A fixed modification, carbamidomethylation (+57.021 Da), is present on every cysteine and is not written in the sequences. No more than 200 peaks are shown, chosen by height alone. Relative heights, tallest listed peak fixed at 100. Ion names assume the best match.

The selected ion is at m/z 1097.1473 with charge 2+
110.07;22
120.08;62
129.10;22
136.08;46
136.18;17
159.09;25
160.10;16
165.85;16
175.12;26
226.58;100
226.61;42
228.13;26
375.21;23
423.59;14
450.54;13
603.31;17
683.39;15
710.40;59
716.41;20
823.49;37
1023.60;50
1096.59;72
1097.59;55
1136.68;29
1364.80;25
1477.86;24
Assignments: y1+ +R 175.12, y6+ 710.40, y7+ +I 823.49, y9+ +SI 1023.60, y10+ +I 1136.68, y12+ +DL 1364.80, y13+ +I 1477.86, b2+ +IN 228.13, b3+ +F 375.21, b5+ +ID 603.31, b6+ +I 716.41, immonium F 120.08
Peptide: INFIDIIDLISIIPNPINR
Assignment confidence: almost certain
Alternatives: -
Modifications: none; Molecular formula: C102H169N25O28; Calculated monoisotopic mass: 2192.2569 Da; Error: +10.6 ppm; Matched intensity: 46%; Cleavages seen: 10 of 18; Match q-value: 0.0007; Observed mass: 2192.280 Da; Order not fixed by the main ion series: I1-N2, I4-D5, D8-L9, S11-I12, P14-N18

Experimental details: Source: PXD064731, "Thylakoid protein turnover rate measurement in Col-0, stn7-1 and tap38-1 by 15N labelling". This sample is of Arabidopsis thaliana origin. Sample conditions: strain: Col-0; genotype: wild type; treatment: 15N metabolic labelling. Protease: trypsin. Precursors were fragmented using HCD; instrument: Orbitrap Exploris 240.